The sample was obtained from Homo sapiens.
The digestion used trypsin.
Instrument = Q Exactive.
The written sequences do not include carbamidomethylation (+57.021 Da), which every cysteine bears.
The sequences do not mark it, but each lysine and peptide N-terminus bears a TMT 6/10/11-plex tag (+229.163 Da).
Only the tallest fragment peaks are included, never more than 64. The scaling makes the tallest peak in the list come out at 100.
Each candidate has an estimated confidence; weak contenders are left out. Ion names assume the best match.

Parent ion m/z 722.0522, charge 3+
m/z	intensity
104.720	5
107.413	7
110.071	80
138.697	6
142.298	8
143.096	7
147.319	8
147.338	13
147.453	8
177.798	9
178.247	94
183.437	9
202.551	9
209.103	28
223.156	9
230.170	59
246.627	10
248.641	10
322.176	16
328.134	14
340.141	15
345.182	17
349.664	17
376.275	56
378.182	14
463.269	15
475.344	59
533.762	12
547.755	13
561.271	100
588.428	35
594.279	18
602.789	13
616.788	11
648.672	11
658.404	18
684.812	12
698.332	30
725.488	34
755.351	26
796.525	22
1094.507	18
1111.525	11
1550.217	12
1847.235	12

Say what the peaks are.
110.07 → imm H
209.10 → internal HA
230.17 → whole tag
376.28 → y1
378.18 → b5(2+)
475.34 → y2
547.76 → b8(2+)
561.27 → b3
588.43 → y3
684.81 → b10(2+)
698.33 → b4
725.49 → y4
755.35 → b5
796.53 → y5
1094.51 → b8

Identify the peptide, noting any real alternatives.
DTDHGPQNHHAHLVK (prob. 99%)